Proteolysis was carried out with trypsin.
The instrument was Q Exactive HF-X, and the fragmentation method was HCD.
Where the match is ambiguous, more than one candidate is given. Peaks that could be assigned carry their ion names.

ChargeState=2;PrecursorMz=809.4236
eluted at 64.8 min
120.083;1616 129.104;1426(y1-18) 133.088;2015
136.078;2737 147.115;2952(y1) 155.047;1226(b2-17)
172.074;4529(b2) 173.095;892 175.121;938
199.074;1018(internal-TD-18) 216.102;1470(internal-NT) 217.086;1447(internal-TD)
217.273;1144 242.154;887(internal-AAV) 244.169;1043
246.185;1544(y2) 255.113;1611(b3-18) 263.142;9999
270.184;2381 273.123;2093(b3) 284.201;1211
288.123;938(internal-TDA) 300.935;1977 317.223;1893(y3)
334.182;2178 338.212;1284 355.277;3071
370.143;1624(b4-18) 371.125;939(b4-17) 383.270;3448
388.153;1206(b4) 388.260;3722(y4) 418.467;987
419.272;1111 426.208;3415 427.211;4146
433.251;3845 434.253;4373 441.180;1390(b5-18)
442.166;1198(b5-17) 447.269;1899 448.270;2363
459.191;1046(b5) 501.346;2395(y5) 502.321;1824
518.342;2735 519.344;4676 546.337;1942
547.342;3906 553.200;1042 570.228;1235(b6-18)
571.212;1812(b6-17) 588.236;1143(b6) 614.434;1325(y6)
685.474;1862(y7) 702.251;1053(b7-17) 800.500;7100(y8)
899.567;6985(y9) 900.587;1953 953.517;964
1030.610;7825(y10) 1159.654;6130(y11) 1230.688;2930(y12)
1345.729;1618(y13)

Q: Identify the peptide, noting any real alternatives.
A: GNTDAEMVDALIAAVK (99%)